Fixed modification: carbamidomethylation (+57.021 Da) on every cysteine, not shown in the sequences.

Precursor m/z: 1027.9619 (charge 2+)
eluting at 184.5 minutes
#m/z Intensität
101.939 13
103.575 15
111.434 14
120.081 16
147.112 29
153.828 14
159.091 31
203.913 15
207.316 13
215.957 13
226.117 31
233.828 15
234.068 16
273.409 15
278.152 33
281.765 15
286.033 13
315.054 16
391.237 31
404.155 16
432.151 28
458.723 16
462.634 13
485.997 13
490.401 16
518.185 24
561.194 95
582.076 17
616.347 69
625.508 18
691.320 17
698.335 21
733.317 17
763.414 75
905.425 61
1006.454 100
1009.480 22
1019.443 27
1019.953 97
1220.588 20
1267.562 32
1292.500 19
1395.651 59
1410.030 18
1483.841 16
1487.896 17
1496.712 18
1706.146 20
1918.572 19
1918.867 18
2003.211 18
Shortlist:
  (carb)-SDWEVKEEMDFPQLMK (0.99)
Modified residues: carbamylation on the N-terminus
Molecular formula: C90H135N21O30S2
Backbone bonds with an ion: 11 of 15
Stretches of unproven order: S1-D2, M9-D10, P12-Q13
Matched peaks:
m/z 120.081: immonium F
m/z 147.112: y1
m/z 159.091: immonium W
m/z 226.117: internal-PQ
m/z 278.152: y2
m/z 391.237: y3
m/z 404.155: a3
m/z 432.151: b3
m/z 561.194: b4
m/z 616.347: y5
m/z 698.335: y11++
m/z 763.414: y6
m/z 905.425: y14++
m/z 1009.480: y8
m/z 1019.443: prec-NH3++
m/z 1267.562: y10
m/z 1292.500: b10
m/z 1395.651: y11

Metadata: The analysed material came from Homo sapiens. The sample: material: cells; strain: 143B.TK- and its rho0 derivative (mixed); method: SILAC labelling, Q Exactive; silac mix: rho0 cells versus parental 143B.TK- cells; fraction: pH 3. Digestion enzyme: trypsin. Fragmentation type: HCD.